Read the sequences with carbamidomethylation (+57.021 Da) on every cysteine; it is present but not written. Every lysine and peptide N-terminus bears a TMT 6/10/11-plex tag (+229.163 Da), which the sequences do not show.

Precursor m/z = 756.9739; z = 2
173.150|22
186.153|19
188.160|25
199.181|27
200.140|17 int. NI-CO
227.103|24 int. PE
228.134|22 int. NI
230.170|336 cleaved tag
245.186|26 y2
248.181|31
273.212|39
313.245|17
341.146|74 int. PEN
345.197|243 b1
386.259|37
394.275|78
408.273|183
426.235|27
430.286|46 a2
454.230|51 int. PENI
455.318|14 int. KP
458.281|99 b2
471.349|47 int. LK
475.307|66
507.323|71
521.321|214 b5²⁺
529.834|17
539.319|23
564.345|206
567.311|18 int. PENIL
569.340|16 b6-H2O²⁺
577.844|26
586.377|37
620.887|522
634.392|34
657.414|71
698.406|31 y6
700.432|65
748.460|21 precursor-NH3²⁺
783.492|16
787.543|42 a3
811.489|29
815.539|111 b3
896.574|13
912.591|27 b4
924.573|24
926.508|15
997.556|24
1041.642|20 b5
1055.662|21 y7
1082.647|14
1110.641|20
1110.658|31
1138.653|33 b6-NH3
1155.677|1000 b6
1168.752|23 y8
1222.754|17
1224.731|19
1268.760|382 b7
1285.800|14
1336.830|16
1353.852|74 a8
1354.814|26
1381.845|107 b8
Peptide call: DLKPENILL, 0.25; DLKPENLLL, 0.25; DIKPENLLL, 0.25; DLKPENLIL, 0.25
I/L variants: identical fragment masses.
Observed mass: 1511.933 Da

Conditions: Species of origin: Homo sapiens. Recorded for this sample: material: lysate mix of HEK293, K-562, HepG2 cells and placenta; method: kinobeads pull-down, TMT labelled. The proteins underwent trypsin digestion.